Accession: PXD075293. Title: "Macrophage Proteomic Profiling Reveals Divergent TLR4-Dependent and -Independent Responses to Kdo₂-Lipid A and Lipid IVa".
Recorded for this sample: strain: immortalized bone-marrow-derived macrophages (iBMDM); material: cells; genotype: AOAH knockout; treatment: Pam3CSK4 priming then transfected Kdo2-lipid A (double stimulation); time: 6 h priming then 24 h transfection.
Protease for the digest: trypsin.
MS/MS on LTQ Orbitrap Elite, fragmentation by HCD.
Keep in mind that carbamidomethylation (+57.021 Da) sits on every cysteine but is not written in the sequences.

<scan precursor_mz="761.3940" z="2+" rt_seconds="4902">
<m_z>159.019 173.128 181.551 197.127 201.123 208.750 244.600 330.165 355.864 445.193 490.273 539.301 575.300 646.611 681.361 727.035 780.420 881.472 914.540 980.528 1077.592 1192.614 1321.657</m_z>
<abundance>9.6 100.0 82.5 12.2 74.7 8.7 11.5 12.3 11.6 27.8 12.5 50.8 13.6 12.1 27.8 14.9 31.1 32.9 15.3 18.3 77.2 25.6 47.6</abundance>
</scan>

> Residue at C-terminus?
Arginine [R].

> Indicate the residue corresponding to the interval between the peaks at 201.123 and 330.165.
The gap comes to 129.042. The residue that fits is glutamate (E), residue mass 129.043.

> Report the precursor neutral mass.
(m/z − 1.00728) × 2 = 1520.773 Da.

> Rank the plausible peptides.
  TVEDPVTVEYITR (0.99)

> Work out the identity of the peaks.
173.128 is a2 | 197.127 is internal PV | 201.123 is b2 | 330.165 is b3 | 445.193 is b4 | 539.301 is y9^2 | 681.361 is y5 | 780.420 is y6 | 881.472 is y7 | 980.528 is y8 | 1077.592 is y9 | 1192.614 is y10 | 1321.657 is y11

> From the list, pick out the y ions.
y5, y6, y7, y8, y9, y10 and y11.

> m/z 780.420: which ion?
The ion y6 accounts for m/z 780.420: the last 6 residues (VEYITR), charge 1+.

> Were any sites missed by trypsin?
No missed cleavages.